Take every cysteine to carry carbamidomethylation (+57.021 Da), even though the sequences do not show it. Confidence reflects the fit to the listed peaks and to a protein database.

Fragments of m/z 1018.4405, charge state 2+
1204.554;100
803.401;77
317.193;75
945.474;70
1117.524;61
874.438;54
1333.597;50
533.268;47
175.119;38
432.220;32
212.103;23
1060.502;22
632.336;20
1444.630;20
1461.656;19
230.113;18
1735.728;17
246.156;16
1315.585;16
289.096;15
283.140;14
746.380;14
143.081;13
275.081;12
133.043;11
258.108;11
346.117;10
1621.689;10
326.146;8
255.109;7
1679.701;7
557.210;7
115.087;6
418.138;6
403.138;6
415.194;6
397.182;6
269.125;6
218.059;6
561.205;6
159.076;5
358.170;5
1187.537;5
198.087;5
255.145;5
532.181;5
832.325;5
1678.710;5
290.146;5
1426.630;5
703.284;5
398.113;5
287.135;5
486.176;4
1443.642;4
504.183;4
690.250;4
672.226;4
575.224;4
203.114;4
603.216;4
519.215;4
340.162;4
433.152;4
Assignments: y1 +R = 175.119; y2 +A = 246.156; y3 +A = 317.193; y4 +D = 432.220; y5 +T = 533.268; y6 +V = 632.336; y7 +N = 746.380; y8 +G = 803.401; y9 +A = 874.438; y10 +A = 945.474; y11 +D = 1060.502; y12 +G = 1117.524; y13 +S = 1204.554; y14 +E = 1333.597; y15 +Q = 1461.656; y16 +C = 1621.689; y17 +G = 1678.710; y18 +G = 1735.728; b2 +AA = 143.081; b3 +S = 230.113; b5 +AG = 358.170; b6 +G = 415.194; b7 +C = 575.224; b8 +Q = 703.284; b9 +E = 832.325; y13-NH3 = 1187.537; y14-H2O = 1315.585; y15-H2O = 1443.642; y15-NH3 = 1444.630; b3-H2O = 212.103; b4-H2O = 283.140; b5-H2O = 340.162; b6-H2O = 397.182; b7-H2O = 557.210; a2 = 115.087; AS internal = 159.076; GC internal = 218.059; QE internal = 258.108; GGC internal = 275.081; ASAG internal = 287.135; CQ internal = 289.096; GCQ internal = 346.117; GGCQ internal = 403.138; CQE internal = 418.138; immonium C(cam) = 133.043; y17 iso1 = 1679.701
Candidates, best first:
  AASAGGCQESGDAAGNVTDAAR: 99%
Modifications: only the fixed ones
Monoisotopic mass: 2034.8661 Da
Mass error: +0.2 ppm
Explained intensity: 92%
Protein match: SFRICE_003854 (SFRICE_003854, A0A2H1VCA1)
Protein's organism: Spodoptera frugiperda
Observed mass: 2034.866 Da
Order taken from the database: none

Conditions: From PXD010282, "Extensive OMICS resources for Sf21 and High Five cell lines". Species in the dataset: Spodoptera frugiperda and Trichoplusia ni. Conditions of this sample: strain: Sf21; material: cells; extract: tryptic peptides, high pH reversed-phase prefractionated; method: MaxQuant Andromeda peak list, HCD FTMS. Enzyme: trypsin. The peak lists were processed by MaxQuant, which moves fragments of known charge to their 1+ m/z.